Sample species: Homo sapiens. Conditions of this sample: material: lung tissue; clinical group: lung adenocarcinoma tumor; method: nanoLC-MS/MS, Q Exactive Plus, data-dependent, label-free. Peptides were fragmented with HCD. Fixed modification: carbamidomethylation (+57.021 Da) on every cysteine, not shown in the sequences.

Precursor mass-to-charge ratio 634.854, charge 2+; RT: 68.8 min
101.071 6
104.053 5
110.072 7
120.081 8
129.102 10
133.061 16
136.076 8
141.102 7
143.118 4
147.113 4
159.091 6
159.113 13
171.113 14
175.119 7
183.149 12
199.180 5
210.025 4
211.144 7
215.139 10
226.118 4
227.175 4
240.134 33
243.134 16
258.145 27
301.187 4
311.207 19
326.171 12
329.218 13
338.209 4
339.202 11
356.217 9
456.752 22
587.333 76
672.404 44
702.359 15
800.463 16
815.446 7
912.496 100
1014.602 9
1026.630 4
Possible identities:
* LGSVPLDPALMR (firm)
Chemical formula: C56H97N15O16S | Intensity explained: 58% | Cleavages seen: 7 of 11 | Protein's organism: Homo sapiens | Precursor neutral mass: 1267.693 Da
Annotated peaks: 912.496 is y8, 587.333 is y5, 240.134 is b3-H2O, 258.145 is b3, 456.752 is y8++, 702.359 is y6, 171.113 is b2, 183.149 is internal-PL-CO, 326.171 is internal-PLD, 339.202 is b4-H2O, 815.446 is y7, 211.144 is internal-PL, 175.119 is y1, 104.053 is immonium M, 143.118 is a2